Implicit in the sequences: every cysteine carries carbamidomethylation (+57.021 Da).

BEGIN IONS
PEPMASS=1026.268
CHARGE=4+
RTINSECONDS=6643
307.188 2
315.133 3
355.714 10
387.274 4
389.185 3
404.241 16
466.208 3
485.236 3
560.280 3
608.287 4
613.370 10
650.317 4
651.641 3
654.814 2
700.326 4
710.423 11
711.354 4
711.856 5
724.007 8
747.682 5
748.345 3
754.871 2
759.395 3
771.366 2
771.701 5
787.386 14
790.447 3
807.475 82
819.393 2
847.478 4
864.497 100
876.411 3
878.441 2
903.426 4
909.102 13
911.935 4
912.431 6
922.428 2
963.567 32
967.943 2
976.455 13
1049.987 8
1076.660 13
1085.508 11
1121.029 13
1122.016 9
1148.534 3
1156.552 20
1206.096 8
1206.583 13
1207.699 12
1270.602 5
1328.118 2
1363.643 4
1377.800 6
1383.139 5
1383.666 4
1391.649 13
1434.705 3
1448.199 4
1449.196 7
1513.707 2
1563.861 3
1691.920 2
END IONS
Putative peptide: HNVDAIHPGYGFLSENAEFAAAVENAGLMLVGPPPEVIR, probability 99%
Mods: none | Elemental formula: C185H281N49O55S | Backbone bonds with an ion: 25 of 38 | Organism: Toxoplasma gondii | Order not fixed by the main ion series: H1-D4, A5-H7, P8-F12, N25-A26, P35-E36, V37-R39
Fragment ions:
307.188 y5(2+)
315.133 int. ENA
355.714 y6(2+)
387.274 y3
404.241 y7(2+)
466.208 b4
608.287 b17(3+)
613.370 y5
654.814 b12(2+)
700.326 b19(3+)
710.423 y6
711.354 b13(2+)
711.856 b13(2+) iso1
724.007 b20(3+)
747.682 b21(3+)
754.871 b14(2+)
759.395 a7
771.366 b22(3+)
771.701 b22(3+) iso1
787.386 b7
790.447 y7-17
807.475 y7
819.393 b15(2+)
847.478 y8-17
864.497 y8
876.411 b16(2+)
903.426 b17-17(2+)
909.102 b26(3+)
911.935 b17(2+)
912.431 b17(2+) iso1
963.567 y9
967.943 b18-17(2+)
976.455 b18(2+)
1049.987 b19(2+)
1076.660 y10
1085.508 b20(2+)
1121.029 b21(2+)
1156.552 b22(2+)
1206.096 b23(2+)
1207.699 y11
1270.602 b24(2+)
1377.800 y13
1383.139 b27-17(2+)
1391.649 b27(2+)
1448.199 b28(2+)
1513.707 b29(2+)
1691.920 y16

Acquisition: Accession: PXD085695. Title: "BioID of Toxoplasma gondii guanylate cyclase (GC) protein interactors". The specimen is from Toxoplasma gondii RH. Digestion protease: trypsin. Note that the instrument was Q Exactive.